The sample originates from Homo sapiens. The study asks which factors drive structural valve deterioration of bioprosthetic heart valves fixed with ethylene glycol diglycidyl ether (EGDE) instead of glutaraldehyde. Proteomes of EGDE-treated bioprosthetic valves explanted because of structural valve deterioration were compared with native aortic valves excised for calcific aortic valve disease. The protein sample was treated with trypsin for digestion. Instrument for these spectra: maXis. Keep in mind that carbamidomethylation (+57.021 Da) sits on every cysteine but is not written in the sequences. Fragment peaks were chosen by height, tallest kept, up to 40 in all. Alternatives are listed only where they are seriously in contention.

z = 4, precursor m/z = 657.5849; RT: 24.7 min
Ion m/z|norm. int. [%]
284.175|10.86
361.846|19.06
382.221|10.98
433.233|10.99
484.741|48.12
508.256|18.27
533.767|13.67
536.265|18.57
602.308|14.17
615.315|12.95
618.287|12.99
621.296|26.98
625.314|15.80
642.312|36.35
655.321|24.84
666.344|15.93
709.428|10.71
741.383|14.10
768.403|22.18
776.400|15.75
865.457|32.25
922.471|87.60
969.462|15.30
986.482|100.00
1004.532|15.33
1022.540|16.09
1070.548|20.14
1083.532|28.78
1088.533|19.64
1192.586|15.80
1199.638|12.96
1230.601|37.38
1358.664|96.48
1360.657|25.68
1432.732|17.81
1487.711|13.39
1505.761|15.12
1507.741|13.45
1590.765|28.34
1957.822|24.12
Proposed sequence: YRGQHVTGSPFQFTVGPLGEGGAHK - 99%
PTMs: none | Elemental formula: C118H175N35O34 | Theoretical neutral mass: 2626.3041 Da | Protein match: Filamin-B (FLNB, O75369) | Residues the ladder does not order: Y1-H5, T7-S9, F13-T14, G19-A23, H24-K25
Annotated peaks:
y2 284.175
b10+++ 361.846
y9++ 433.233
b9-H2O++ 484.741
b10-NH3++ 533.767
b14+++ 536.265
b5 642.312
y7 655.321
b6 741.383
y8 768.403
y9 865.457
y10 922.471
b9-NH3 969.462
b9 986.482
y11-NH3 1004.532
b10 1083.532
b11 1230.601
b12 1358.664
b13-H2O 1487.711